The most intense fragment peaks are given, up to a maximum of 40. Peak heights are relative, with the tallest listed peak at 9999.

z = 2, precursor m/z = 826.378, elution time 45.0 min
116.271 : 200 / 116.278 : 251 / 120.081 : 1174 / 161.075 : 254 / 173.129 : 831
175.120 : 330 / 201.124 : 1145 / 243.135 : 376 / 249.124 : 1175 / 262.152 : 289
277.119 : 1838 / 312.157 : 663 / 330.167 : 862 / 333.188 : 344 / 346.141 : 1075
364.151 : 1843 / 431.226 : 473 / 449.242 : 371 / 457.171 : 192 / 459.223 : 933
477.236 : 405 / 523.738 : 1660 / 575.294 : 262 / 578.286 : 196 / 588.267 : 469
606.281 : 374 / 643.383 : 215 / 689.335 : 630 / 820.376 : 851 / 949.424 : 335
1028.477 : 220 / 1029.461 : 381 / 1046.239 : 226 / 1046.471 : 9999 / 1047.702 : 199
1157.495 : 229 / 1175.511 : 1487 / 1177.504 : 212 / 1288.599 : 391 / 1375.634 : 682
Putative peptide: FESLEPEMNNQASR
Certainty: 99%
Backbone bonds with an ion: 11 of 13
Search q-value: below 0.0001
Protein match: Spectrin beta chain, non-erythrocytic 1 (Sptbn1, Q62261)
Residues: 891-904
Residues whose order the peaks leave open: F1-E2, N10-Q11
Matched peaks:
116.271 : 200 unknown / 116.278 : 251 unknown / 120.081 : 1174 immonium F / 161.075 : 254 unknown / 173.129 : 831 int(SL-CO)
175.120 : 330 y1 / 201.124 : 1145 int(SL) / 243.135 : 376 int(LE) / 249.124 : 1175 a2 / 262.152 : 289 y2
277.119 : 1838 b2 / 312.157 : 663 int(ESL-H2O) / 330.167 : 862 int(ESL) / 333.188 : 344 y3 / 346.141 : 1075 b3-H2O
364.151 : 1843 b3 / 431.226 : 473 unknown / 449.242 : 371 a4 / 457.171 : 192 unknown / 459.223 : 933 b4-H2O
477.236 : 405 b4 / 523.738 : 1660 y9++ / 575.294 : 262 y5 / 578.286 : 196 a5 / 588.267 : 469 y10++
606.281 : 374 b5 / 643.383 : 215 unknown / 689.335 : 630 y6 / 820.376 : 851 y7 / 949.424 : 335 y8
1028.477 : 220 unknown / 1029.461 : 381 unknown / 1046.239 : 226 unknown / 1046.471 : 9999 y9 / 1047.702 : 199 unknown
1157.495 : 229 y10-H2O / 1175.511 : 1487 y10 / 1177.504 : 212 unknown / 1288.599 : 391 y11 / 1375.634 : 682 y12

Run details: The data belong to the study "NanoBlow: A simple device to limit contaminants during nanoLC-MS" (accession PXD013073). This sample is of Mus musculus origin. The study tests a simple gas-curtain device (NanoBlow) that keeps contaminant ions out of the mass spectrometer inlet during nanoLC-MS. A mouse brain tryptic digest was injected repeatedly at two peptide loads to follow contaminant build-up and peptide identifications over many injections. Recorded for this sample: material: brain tryptic digest; dose: 100 ng peptide injected. Proteolysis: trypsin. Peptides were fragmented with HCD and the spectra were recorded on Q Exactive.